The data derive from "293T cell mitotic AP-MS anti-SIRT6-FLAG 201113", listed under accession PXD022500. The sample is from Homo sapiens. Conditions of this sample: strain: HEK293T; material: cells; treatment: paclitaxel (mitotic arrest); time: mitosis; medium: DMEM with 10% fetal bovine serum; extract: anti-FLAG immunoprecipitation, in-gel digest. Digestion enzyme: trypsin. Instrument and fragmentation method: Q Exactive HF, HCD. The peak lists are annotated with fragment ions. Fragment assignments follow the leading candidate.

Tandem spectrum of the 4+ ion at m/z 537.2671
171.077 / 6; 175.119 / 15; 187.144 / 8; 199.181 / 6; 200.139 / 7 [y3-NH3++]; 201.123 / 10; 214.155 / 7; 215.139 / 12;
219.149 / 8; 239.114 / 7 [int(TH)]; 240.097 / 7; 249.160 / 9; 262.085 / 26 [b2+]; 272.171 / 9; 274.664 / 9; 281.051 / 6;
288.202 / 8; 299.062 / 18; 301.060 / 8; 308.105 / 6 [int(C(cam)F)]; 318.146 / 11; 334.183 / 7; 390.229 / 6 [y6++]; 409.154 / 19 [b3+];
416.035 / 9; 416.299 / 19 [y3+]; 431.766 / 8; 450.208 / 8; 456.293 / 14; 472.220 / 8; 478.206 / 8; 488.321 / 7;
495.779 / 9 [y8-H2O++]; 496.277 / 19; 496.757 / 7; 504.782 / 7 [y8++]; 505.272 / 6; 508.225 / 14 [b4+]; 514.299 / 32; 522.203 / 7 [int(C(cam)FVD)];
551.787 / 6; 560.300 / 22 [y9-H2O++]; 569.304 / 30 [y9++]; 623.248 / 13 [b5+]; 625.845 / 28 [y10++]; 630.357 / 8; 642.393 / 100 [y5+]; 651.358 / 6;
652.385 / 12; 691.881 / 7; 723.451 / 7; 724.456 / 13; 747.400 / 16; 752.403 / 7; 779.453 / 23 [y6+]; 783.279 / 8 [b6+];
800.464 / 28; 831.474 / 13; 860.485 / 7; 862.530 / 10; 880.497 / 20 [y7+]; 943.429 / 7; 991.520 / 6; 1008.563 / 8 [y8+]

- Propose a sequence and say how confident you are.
  TC(cam)FVDC(cam)LIEQTHPEIRK 0.99

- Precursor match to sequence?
  Theory gives m/z 537.2660; the error is then +2.1 ppm.